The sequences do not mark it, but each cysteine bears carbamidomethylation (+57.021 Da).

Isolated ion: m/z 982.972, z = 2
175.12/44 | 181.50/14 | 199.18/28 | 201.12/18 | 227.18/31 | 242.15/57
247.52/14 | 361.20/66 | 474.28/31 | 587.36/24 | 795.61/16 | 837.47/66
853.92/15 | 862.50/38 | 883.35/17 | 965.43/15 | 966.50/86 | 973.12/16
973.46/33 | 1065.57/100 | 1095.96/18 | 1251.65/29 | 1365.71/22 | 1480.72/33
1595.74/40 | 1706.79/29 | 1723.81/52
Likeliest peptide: LQQDDNWVESYLIWR
Probability correct: 99%
Close rivals: -
Backbone bonds with an ion: 12 of 14; Neutral mass: 1963.929 Da
Peak labels:
m/z 175.12: y1
m/z 361.20: y2
m/z 474.28: y3
m/z 587.36: y4
m/z 837.47: y6
m/z 966.50: y7
m/z 1065.57: y8
m/z 1251.65: y9
m/z 1365.71: y10
m/z 1480.72: y11
m/z 1595.74: y12
m/z 1723.81: y13
m/z 242.15: b2
m/z 1706.79: y13-17
m/z 883.35: b7-17
m/z 199.18: internal LI-28
m/z 227.18: internal LI

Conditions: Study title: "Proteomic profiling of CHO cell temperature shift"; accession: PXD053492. The origin of the sample is Cricetulus griseus. Digestion: trypsin. Precursors were fragmented using HCD; instrument: Orbitrap Eclipse.